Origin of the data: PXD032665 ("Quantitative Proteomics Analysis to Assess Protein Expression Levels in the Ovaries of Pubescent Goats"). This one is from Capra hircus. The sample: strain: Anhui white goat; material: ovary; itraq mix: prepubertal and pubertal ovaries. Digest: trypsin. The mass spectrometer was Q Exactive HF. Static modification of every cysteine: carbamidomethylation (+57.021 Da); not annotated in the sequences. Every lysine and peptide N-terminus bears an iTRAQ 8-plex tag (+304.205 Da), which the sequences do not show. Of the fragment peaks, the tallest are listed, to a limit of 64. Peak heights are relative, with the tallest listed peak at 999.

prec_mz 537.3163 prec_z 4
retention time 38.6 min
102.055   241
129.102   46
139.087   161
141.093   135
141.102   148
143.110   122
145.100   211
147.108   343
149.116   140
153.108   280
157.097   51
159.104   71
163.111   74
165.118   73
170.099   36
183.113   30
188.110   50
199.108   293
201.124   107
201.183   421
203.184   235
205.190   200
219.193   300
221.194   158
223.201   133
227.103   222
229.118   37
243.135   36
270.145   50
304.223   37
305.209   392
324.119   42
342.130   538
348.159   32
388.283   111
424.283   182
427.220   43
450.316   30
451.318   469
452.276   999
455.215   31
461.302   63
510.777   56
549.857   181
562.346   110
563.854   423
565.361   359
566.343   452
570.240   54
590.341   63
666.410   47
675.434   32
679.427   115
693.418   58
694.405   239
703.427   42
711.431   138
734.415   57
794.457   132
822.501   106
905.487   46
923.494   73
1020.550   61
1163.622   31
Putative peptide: FIEKPEDLDK
Certainty: 0.99
Could also be: n/a
Mods: only the fixed ones
Elemental formula: C77[13C]21H160N21[15N]3O28
Observed mass: 2145.236 Da
Fragment matches:
102.055,E immonium
305.209,intact tag
324.119,int(PED-H2O)
342.130,int(PED)
424.283,a1
451.318,y1
452.276,b1
455.215,int(PEDL)
510.777,y6²⁺
563.854,b4²⁺
565.361,b2
566.343,y2
570.240,int(PEDLD)
666.410,a3
675.434,int(IEK)
679.427,y3
694.405,b3
734.415,b7²⁺
794.457,y4
905.487,y5-H2O
923.494,y5
1020.550,y6